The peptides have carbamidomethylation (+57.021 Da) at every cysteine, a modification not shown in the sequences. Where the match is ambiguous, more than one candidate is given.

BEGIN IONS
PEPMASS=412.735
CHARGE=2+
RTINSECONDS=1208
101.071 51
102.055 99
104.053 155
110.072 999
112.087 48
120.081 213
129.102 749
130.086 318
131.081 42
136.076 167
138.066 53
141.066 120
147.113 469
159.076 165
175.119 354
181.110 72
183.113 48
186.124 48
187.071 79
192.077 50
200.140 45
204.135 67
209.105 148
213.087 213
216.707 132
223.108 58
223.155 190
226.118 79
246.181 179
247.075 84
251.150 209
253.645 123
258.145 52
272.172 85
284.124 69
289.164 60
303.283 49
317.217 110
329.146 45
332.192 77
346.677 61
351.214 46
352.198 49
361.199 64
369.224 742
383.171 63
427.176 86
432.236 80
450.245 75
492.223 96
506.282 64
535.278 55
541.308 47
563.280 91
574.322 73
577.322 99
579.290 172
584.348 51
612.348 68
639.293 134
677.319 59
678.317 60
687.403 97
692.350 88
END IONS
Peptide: HLQAEVK (0.99)
Elemental formula: C36H61N11O11
Monoisotopic mass: 823.4552 Da
Explained intensity: 44%
Observed mass: 823.455 Da
Residues whose order the peaks leave open: Q3-A4
Annotated peaks: 147.11 y1, 246.18 y2, 574.32 y5, 687.40 y6, 251.15 b2, 450.25 b4, 579.29 b5, 129.10 y1-H2O, 130.09 y1-NH3, 361.20 b3-H2O, 432.24 b4-H2O, 223.16 a2, 351.21 a3, 329.15 internal QAE, 101.07 Q immonium, 102.06 E immonium, 110.07 H immonium

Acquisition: In terms of species, the sample is from Homo sapiens. Non-targeted proteomics of post-mortem brain tissue from Parkinson's disease patients with a GBA1 mutation, idiopathic Parkinson's disease patients and matched controls. The study asks how protein levels and pathways differ between these groups across five brain regions. Sample details: material: brain tissue; clinical group: idiopathic Parkinson's disease. Protease: trypsin. Instrument: Q Exactive HF, HCD.